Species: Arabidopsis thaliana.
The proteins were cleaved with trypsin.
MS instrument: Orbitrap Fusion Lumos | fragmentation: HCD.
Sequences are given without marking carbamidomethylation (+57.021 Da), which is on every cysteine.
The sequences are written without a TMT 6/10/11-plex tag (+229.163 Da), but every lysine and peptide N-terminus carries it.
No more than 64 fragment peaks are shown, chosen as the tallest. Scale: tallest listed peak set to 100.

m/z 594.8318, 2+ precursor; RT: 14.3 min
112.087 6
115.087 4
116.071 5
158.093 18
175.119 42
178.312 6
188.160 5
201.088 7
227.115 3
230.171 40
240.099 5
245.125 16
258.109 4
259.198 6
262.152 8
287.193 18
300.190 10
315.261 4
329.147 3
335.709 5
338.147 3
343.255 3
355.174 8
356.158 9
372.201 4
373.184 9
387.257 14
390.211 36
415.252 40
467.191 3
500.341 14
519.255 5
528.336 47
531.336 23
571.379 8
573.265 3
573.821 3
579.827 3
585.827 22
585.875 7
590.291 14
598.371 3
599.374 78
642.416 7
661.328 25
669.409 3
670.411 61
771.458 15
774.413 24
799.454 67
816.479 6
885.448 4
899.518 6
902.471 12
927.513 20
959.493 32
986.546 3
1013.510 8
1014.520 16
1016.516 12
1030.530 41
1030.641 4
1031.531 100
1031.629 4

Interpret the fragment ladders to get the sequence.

The precursor ion at m/z 594.8318 carries charge 2+, so its neutral mass is 1187.649 Da.

Start at 19.018 (water plus a proton) and follow the y series from the C-terminus:
y1 175.119: +156.101 = R
y2 262.152: +87.033 = S
y3 390.211: +128.059 = Q
y4 519.255: +129.044 = E
y5 590.291: +71.036 = A
y6 661.328: +71.037 = A
y7 774.413: +113.085 = L/I
y8 902.471: +128.058 = Q
Whole peptide (MH+) minus the last y ion: 286.19 = G with the terminal +229.16

Starting from a proton (1.007), the b series reads from the N-terminus:
b1 287.193: +286.186 = G with the terminal +229.16
b2 415.252: +128.059 = Q
b3 528.336: +113.084 = L/I
b4 599.374: +71.038 = A
b5 670.411: +71.037 = A
b6 799.454: +129.043 = E
b7 927.513: +128.059 = Q
Subtracting water and the last b ion from MH+: 243.13 = possibly R + S

The sequence assigned to this spectrum is GQLAAEQSR, and its computed mass is 1187.646 Da. The mass differences alone cannot distinguish L from I.

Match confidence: near certain, 99%
Peak annotations:
112.087  imm R-NH3
158.093  y1-NH3
175.119  y1
201.088  AE internal
230.171  tag ion
240.099  EQ-H2O internal
245.125  y2-NH3
258.109  EQ internal
259.198  a1
262.152  y2
287.193  b1
329.147  AEQ internal
372.201  y3-H2O
373.184  y3-NH3
387.257  a2
390.211  y3
415.252  b2
500.341  a3
519.255  y4
528.336  b3
571.379  a4
573.265  y5-NH3
585.827  precursor-H2O^2
590.291  y5
599.374  b4
642.416  a5
661.328  y6
670.411  b5
771.458  a6
774.413  y7
799.454  b6
885.448  y8-NH3
899.518  a7
902.471  y8
927.513  b7